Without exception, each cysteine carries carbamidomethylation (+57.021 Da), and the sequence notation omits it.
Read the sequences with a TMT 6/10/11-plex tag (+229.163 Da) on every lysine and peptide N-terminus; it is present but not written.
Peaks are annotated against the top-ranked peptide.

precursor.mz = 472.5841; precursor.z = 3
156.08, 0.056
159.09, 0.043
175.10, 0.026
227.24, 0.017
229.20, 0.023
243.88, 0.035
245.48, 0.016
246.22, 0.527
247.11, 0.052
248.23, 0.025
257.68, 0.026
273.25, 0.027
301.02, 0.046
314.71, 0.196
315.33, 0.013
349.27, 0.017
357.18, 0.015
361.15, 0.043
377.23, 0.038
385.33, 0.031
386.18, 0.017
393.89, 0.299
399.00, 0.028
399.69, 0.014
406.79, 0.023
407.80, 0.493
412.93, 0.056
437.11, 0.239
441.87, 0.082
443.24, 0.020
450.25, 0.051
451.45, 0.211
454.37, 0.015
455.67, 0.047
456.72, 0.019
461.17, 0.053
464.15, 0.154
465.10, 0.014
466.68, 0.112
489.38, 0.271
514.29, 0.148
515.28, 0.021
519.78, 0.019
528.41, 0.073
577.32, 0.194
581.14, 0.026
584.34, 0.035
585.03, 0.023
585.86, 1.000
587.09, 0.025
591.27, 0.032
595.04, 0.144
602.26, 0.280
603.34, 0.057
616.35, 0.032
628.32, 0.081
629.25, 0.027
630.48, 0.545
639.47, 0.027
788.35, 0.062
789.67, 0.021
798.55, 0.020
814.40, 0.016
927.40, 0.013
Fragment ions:
| m/z | ion |
|---|---|
| 175.10 | y1 +R |
| 246.22 | y2 +A |
| 361.15 | y3 +D |
| 489.38 | y4 +Q |
| 602.26 | y5 +L |
| 788.35 | y6 +W |
| 377.23 | b1 +F |
| 514.29 | b2 +H |
| 257.68 | b2^2 |
| 628.32 | b3 +N |
| 314.71 | b3^2 |
| 814.40 | b4 +W |
| 407.80 | b4^2 |
| 464.15 | b5^2 +L |
| 528.41 | b6^2 +Q |
| 585.86 | b7^2 +D |
| 229.20 | y2-17 |
| 466.68 | p-18^3 |
| 159.09 | immonium W |
| 515.28 | b2 13C |
| 603.34 | y5 13C |
| 629.25 | b3 13C |
Shortlist: {"FHNWLQDAR": "99%"}
Modifications: only the fixed ones; Chemical formula: C62[13C]4H95N18[15N]O16; Calculated monoisotopic mass: 1414.7309 Da; Precursor mass error: -0.3 ppm; Cleavages seen: 8 of 8; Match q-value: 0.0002; Species: Paratrimastix pyriformis; Measured neutral mass: 1414.730 Da

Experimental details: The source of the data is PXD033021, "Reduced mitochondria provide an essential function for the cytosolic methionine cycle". Species: Paratrimastix pyriformis. Proteolysis: trypsin. Precursors were fragmented using CID; instrument: Orbitrap Fusion. Low-resolution MS/MS; allow 0.5 m/z on fragment masses.